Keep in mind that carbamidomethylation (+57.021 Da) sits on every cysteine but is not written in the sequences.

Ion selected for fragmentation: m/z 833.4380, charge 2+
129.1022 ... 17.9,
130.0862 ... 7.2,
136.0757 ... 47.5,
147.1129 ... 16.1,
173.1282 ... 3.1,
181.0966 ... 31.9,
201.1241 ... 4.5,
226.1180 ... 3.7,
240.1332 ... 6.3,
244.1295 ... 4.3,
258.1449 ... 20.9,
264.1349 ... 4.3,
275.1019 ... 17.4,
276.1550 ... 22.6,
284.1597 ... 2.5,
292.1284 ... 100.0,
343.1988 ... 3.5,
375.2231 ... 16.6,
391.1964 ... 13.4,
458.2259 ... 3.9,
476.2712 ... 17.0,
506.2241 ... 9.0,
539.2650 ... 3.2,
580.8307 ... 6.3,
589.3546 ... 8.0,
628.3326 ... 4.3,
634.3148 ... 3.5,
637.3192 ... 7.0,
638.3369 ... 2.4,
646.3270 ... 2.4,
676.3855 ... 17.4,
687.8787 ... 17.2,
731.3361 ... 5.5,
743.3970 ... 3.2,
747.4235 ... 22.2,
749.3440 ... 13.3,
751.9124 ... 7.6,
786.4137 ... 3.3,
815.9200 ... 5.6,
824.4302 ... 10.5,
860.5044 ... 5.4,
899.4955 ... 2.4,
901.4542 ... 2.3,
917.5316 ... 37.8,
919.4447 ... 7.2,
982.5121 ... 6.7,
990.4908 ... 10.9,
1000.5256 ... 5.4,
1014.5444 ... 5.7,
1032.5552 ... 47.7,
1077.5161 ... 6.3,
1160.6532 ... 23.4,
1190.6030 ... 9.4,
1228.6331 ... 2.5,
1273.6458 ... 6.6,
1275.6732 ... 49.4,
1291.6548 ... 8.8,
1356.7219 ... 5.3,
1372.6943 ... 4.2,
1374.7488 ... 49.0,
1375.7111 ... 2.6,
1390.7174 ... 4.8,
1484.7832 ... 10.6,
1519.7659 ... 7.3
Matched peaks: y1 +K at 147.1129, y2 +E at 276.1550, y3 +V at 375.2231, y4 +T at 476.2712, y5 +L at 589.3546, y6 +S at 676.3855, y7 +A at 747.4235, y8 +L at 860.5044, y9 +G at 917.5316, y10 +D at 1032.5552, y11 +K at 1160.6532, y11^2+ at 580.8307, y12 +D at 1275.6732, y12^2+ at 638.3369, y13 +V at 1374.7488, y13^2+ at 687.8787, y14^2+ +Q at 751.9124, b2 +YQ at 292.1284, b3 +V at 391.1964, b4 +D at 506.2241, b5 +K at 634.3148, b6 +D at 749.3440, b8 +GL at 919.4447, b9 +A at 990.4908, b10 +S at 1077.5161, b10^2+ at 539.2650, b11 +L at 1190.6030, b12 +T at 1291.6548, b12^2+ at 646.3270, b13 +V at 1390.7174, b14 +E at 1519.7659, y1-H2O at 129.1022, y1-NH3 at 130.0862, y2-H2O at 258.1449, y10-H2O at 1014.5444, y13-H2O at 1356.7219, y14-H2O at 1484.7832, y14-NH3^2+ at 743.3970, b2-NH3 at 275.1019, b6-H2O at 731.3361, b8-H2O at 901.4542, b12-H2O at 1273.6458, b12-H2O^2+ at 637.3192, b13-H2O at 1372.6943, a2 at 264.1349, prec-H2O^2+ at 824.4302, internal SL-CO at 173.1282, internal SL at 201.1241, internal DK at 244.1295, internal VDK at 343.1988, internal VDKD at 458.2259, imm(Y) at 136.0757
Peptide: YQVDKDGLASLTVEK (confidence 99%)
Modified residues: none
Theoretical neutral mass: 1664.8621 Da
Mass error: -0.4 ppm
Explained intensity: 91%
Bonds covered: 14 of 14
Protein: Uncharacterized protein (SMACR_03939, A0A8S9A350)
Position in protein: 236-250
Protein's organism: Sordaria macrospora
Order not shown by the fragments: none

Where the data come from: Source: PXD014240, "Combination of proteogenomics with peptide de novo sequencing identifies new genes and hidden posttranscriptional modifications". The biological source of the sample is Sordaria macrospora. Sample details: strain: R19027 (wild type); genotype: wild type; genome: PRJNA391581; material: mycelium; time: 7 days; medium: BMM liquid medium; method: trypsin digestion, pH 8. Proteolysis: trypsin.